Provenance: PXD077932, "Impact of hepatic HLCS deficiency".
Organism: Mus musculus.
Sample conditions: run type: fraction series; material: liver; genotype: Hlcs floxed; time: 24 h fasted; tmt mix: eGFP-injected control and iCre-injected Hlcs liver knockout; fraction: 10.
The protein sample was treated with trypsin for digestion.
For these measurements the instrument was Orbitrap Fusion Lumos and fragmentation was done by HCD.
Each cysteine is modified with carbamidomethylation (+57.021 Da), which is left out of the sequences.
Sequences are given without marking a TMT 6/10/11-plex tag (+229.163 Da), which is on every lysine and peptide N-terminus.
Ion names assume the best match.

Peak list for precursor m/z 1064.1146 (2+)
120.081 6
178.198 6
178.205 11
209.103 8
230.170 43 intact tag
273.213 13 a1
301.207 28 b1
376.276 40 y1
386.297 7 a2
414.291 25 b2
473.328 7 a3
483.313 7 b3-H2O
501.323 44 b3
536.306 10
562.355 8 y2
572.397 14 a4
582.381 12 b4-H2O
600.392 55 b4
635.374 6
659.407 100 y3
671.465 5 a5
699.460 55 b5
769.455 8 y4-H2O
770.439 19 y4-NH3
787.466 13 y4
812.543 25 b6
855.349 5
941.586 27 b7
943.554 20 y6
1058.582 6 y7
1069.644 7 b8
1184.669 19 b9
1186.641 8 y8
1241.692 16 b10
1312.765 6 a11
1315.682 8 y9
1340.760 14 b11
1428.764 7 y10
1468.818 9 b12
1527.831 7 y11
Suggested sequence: ALSVVLEQDGVQPWK
Match probability: 0.99
Alternative assignments: none found
PTMs: only the fixed ones
Elemental formula: C92[13C]8H161N21[15N]2O27
Theoretical neutral mass: 2126.2141 Da
Mass error: +0.2 ppm
Explained intensity: 93%
Protein's organism: Mus musculus
Precursor neutral mass: 2126.215 Da
Stretches of unproven order: none